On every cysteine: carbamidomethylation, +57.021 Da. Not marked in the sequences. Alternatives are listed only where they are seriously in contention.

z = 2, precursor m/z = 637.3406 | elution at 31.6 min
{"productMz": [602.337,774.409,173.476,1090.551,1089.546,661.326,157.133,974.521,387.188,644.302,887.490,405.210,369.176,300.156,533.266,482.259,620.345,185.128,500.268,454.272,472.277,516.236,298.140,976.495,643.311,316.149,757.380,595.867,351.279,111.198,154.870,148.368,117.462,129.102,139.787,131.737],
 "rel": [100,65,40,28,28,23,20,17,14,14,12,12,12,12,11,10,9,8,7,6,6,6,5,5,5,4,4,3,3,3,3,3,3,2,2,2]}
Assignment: ALDSIIQQSGNK
Certainty: near certain, 99%
Chemical formula: C53H92N16O20 | Monoisotopic mass: 1272.6674 Da | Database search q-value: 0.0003 | Organism: Schizosaccharomyces japonicus | Residues whose order the peaks leave open: A1-L2, S9-K12
Fragment annotation:
m/z 129.102: y1-H2O
m/z 157.133: a2
m/z 185.128: b2
m/z 298.140: int. LDS-H2O
m/z 300.156: b3
m/z 316.149: int. LDS
m/z 369.176: b4-H2O
m/z 387.188: b4
m/z 405.210: y4
m/z 472.277: a5
m/z 482.259: b5-H2O
m/z 500.268: b5
m/z 516.236: y5-NH3
m/z 533.266: y5
m/z 643.311: y6-H2O
m/z 644.302: y6-NH3
m/z 661.326: y6
m/z 757.380: y7-NH3
m/z 774.409: y7
m/z 887.490: y8
m/z 974.521: y9
m/z 1089.546: y10
m/z 1090.551: y10+i

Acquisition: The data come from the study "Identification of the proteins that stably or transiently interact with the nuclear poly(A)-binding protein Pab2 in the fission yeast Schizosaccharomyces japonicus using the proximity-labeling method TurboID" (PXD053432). Species of origin: Schizosaccharomyces japonicus. Sample details: material: vegetative cells; genotype: Pab2-TurboID fusion; treatment: bait: Pab2-TurboID proximity labeling; extract: streptavidin enrichment of biotinylated proteins. The protease used was trypsin. Instrument: Orbitrap Fusion (fragmentation by HCD).